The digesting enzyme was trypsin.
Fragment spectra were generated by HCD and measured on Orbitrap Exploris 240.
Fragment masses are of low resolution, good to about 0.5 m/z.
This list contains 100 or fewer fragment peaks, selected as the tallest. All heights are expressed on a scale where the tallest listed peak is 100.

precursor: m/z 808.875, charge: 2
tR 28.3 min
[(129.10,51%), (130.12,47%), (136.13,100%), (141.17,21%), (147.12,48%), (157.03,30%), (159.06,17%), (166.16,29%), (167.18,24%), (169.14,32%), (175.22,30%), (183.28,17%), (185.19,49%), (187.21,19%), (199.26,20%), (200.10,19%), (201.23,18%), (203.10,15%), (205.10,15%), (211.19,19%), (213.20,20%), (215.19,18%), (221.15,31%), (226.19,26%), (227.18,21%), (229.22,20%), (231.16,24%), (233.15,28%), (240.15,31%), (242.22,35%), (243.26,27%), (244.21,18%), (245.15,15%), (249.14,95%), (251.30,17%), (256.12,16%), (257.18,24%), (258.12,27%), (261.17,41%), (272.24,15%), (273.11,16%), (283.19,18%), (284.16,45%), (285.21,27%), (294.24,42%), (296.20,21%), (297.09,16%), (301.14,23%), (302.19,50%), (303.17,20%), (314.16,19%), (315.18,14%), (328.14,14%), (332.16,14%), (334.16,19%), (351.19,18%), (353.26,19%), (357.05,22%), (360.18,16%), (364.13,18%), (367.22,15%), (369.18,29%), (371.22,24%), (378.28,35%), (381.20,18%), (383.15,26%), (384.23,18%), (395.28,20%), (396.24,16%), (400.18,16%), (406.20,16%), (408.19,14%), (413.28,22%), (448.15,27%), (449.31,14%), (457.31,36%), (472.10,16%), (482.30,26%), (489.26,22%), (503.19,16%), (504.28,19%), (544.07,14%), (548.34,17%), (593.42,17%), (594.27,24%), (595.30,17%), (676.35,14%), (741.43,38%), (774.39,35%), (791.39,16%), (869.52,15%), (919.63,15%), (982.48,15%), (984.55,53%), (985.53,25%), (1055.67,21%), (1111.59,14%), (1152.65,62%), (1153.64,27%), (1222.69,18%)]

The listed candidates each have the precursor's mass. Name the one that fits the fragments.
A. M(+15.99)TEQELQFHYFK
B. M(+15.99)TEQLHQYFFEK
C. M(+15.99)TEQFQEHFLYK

Candidate A: M(+15.99)TEQELQFHYFK. Matches among the b and y ions: 10 for A, 4 for B and 5 for C.

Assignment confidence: firm, 99%
Explained peaks:
147.12  y1
294.24  y2
457.31  y3
594.27  y4
741.43  y5
869.52  y6
982.48  y7
1111.59  y8
249.14  b2
378.28  b3
129.10  y1-18
231.16  b2-18
360.18  b3-18
489.26  b4-17
221.15  a2
136.13  imm Y